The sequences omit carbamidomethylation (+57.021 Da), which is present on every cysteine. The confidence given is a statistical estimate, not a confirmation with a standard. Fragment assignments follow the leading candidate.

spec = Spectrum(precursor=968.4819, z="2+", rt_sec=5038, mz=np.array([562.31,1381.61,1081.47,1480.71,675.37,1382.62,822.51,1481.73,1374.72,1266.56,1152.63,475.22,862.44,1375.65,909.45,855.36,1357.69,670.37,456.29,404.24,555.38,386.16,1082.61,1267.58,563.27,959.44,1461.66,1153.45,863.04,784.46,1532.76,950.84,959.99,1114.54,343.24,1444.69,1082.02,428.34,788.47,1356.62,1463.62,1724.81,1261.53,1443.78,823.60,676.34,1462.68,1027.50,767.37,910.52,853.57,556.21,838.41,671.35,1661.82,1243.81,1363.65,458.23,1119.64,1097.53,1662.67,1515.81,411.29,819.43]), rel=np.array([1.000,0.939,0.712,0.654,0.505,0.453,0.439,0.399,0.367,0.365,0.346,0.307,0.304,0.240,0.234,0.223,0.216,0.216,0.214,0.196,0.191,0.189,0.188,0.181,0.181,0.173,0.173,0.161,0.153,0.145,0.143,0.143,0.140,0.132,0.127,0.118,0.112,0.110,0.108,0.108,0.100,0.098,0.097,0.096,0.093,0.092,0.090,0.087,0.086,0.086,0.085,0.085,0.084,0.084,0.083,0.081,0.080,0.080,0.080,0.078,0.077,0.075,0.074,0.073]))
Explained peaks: 404.24: y3; 475.22: y4; 562.31: y5; 675.37: y6; 822.51: y7; 909.45: y8; 1081.47: y10; 1152.63: y11; 1266.56: y12; 1381.61: y13; 1480.71: y14; 862.44: y17++; 456.29: b5; 555.38: b6; 670.37: b7; 784.46: b8; 855.36: b9; 1027.50: b11; 1114.54: b12; 1261.53: b13; 1374.72: b14; 1461.66: b15; 1532.76: b16; 1661.82: b17; 386.16: y3-H2O; 458.23: y4-NH3; 1363.65: y13-H2O; 1463.62: y14-NH3; 853.57: y17-H2O++; 767.37: b8-NH3; 838.41: b9-NH3; 1097.53: b12-NH3; 1356.62: b14-H2O; 1357.69: b14-NH3; 1443.78: b15-H2O; 1444.69: b15-NH3; 1515.81: b16-NH3; 428.34: a5; 959.44: parent-H2O++; 556.21: b6 M+1; 563.27: y5 M+1; 671.35: b7 M+1; 676.34: y6 M+1; 823.60: y7 M+1; 910.52: y8 M+1; 1153.45: y11 M+1; 1267.58: y12 M+1; 1375.65: b14 M+1; 1382.62: y13 M+1; 1481.73: y14 M+1; 1662.67: b17 M+1
Matches:
1. VISGVVDNADGSFLSAEQK 0.99
Error: -4.8 ppm; Intensity explained: 89%; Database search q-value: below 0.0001; Order taken from the database: V1-I2, S3-V5, D10-G11, Q18-K19

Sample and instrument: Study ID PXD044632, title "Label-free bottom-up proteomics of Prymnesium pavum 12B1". The sample derives from Prymnesium parvum. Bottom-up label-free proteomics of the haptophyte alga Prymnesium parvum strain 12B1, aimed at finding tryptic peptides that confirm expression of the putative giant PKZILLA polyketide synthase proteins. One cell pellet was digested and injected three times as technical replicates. Experimental condition: strain: 12B1; material: lyophilized cell pellet; extract: tryptic peptides (urea/SDS lysate). Proteins were proteolysed with trypsin. MS/MS on Orbitrap Fusion, fragmentation by CID. Fragment masses are of low resolution, good to about 0.5 m/z.